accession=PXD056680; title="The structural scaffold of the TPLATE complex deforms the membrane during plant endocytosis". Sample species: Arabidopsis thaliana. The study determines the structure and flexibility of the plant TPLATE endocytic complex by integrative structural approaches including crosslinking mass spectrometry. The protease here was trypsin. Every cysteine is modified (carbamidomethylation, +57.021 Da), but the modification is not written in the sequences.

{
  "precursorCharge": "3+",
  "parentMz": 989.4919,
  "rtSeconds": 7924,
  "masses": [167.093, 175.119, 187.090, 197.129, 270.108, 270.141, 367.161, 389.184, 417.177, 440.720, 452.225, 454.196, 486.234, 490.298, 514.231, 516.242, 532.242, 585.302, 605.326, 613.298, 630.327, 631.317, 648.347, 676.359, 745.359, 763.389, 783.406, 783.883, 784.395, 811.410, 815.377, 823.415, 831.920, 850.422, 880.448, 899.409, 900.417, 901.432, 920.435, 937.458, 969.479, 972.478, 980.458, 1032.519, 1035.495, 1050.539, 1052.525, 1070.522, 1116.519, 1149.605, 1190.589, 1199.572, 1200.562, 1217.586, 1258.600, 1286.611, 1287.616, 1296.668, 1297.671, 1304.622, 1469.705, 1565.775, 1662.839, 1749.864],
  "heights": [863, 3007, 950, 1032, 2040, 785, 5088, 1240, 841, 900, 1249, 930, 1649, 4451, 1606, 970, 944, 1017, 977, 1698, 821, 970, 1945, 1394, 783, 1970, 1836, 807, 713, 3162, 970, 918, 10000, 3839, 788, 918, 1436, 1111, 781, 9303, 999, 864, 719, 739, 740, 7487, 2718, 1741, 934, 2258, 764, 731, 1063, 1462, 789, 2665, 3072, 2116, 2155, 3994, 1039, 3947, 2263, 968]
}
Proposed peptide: LGHSGPVYSATFSPPGDFVLSSSADTTIR (prob. 0.99)
Calculated mass: 2965.4458 Da
Precursor mass error: +2.7 ppm
Share of listed intensity explained: 78%
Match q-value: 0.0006
Precursor neutral mass: 2965.454 Da
Termini: one end was not made by the enzyme
Peak identities:
175.119: y1
490.298: y4
605.326: y5
676.359: y6
763.389: y7
850.422: y8
937.458: y9
1050.539: y10
1149.605: y11
1296.668: y12
1565.775: y15
1662.839: y16
831.920: y16^2+
1749.864: y17
1286.611: y25^2+
452.225: b5
648.347: b7
811.410: b8
969.479: b10
1070.522: b11
1217.586: b12
1304.622: b13
920.435: y9-17
1032.519: y10-18
823.415: y16-17^2+
630.327: b7-18
440.720: b9-18^2+
1052.525: b11-18
1199.572: b12-18
900.417: b18-18^2+
197.129: int(PV)
270.108: int(PGD)
367.161: int(PPGD)
417.177: int(PGDF)
514.231: int(PPGDF)
516.242: int(PGDFV)
613.298: int(PPGDFV)
1297.671: y12 iso1